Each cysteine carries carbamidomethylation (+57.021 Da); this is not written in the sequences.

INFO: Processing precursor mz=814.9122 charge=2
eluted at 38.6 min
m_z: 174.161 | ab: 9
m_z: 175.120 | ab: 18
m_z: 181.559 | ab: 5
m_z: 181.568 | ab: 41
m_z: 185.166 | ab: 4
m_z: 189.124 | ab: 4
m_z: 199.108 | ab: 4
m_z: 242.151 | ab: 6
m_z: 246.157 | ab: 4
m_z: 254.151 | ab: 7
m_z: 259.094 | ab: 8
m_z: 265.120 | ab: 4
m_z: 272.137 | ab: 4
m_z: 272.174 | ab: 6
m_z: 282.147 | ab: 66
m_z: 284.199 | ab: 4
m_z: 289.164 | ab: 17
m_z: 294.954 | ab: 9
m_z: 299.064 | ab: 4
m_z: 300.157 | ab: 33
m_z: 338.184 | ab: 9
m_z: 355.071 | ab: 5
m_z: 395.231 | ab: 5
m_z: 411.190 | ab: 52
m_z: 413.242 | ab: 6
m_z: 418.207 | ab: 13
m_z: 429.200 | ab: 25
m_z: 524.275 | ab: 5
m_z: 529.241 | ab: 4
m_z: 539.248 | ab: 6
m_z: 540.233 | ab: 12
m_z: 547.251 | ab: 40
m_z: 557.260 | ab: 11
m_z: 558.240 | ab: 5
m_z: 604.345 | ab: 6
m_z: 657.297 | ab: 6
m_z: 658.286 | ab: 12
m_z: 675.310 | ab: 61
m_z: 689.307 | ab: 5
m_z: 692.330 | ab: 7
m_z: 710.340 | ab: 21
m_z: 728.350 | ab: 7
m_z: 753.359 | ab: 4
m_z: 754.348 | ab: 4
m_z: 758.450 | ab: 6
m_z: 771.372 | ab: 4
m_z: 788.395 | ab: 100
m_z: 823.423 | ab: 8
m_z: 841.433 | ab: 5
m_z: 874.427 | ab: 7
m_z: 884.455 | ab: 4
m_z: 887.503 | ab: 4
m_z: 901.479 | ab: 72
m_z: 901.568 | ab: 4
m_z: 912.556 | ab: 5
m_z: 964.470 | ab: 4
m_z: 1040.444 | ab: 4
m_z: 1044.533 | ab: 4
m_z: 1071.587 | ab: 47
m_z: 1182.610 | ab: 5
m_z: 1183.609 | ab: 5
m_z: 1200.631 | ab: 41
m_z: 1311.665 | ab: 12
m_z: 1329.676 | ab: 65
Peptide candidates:
#1 EK[Acetyl]EEK[Acetyl]LLQEENR: 90%
Precursor mass error: +2.8 ppm; Bond coverage: 10 of 11; Source protein: Multiple RNA-binding domain-containing protein 1 (MRD1, Q06106); Organism: Saccharomyces cerevisiae; Neutral mass: 1627.810 Da; Residues the ladder does not order: E1-K2
Peak annotations: 175.120: y1 | 242.151: int. LQ | 259.094: int. EE | 272.137: y2-NH3 | 282.147: b2-H2O | 284.199: int. K[Acetyl]L | 289.164: y2 | 300.157: b2 | 395.231: int. EK[Acetyl]L-H2O | 411.190: b3-H2O | 413.242: int. EK[Acetyl]L | 418.207: y3 | 429.200: b3 | 529.241: y4-H2O | 540.233: b4-H2O | 547.251: y4 | 558.240: b4 | 657.297: y5-H2O | 658.286: y5-NH3 | 675.310: y5 | 710.340: b5-H2O | 728.350: b5 | 771.372: y6-NH3 | 788.395: y6 | 823.423: b6-H2O | 841.433: b6 | 884.455: y7-NH3 | 901.479: y7 | 1071.587: y8 | 1182.610: y9-H2O | 1183.609: y9-NH3 | 1200.631: y9 | 1311.665: y10-H2O | 1329.676: y10

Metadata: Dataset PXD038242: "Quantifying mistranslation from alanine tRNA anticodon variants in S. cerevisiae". Sample from Saccharomyces cerevisiae. Sample details: material: cells; medium: medium lacking leucine and uracil. Enzymatic digestion was performed using trypsin. The fragmentation method was HCD, and the measurements were made on Orbitrap Eclipse.